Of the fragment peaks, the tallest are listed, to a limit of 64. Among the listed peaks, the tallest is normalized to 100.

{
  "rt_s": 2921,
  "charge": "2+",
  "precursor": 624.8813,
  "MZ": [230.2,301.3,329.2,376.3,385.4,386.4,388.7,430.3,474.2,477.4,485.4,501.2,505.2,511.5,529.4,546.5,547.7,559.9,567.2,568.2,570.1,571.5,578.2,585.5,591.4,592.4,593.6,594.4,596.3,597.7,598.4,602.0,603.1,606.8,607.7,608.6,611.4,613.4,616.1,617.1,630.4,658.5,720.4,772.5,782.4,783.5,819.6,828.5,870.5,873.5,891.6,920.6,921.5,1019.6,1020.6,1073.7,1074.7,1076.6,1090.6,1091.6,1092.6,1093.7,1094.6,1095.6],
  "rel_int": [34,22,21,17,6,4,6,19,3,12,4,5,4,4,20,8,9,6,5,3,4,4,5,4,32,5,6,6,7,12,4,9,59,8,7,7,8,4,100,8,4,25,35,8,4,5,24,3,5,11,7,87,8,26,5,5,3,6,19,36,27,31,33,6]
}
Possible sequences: {"[TMT6plex]-VTVENTK[TMT6plex]": "very strong"}
Molecular formula: C49[13C]8H99N11[15N]2O17
Calculated monoisotopic mass: 1247.7491 Da
Share of listed intensity explained: 48%
Bonds covered: 6 of 6
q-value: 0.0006
Protein match: Zinc finger CCCH domain-containing protein 13 (ZC3H13, Q5T200)
Protein's organism: Homo sapiens
Observed mass: 1247.748 Da
Matched peaks:
y1+	376.3
y2+	477.4
y3+	591.4
y4+	720.4
y5+	819.6
y6+	920.6
b1+	329.2
b2+	430.3
b3+	529.4
b4+	658.5
b5+	772.5
b6+	873.5
b3-H2O+	511.5
a1+	301.3
p-H2O++	616.1
y3+ iso1	592.4
y6+ iso1	921.5

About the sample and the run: The sample was taken from Homo sapiens. The digesting enzyme was trypsin. The spectra come from Orbitrap Fusion Lumos, and fragmentation was by CID. Fragment m/z values are accurate only to about 0.5.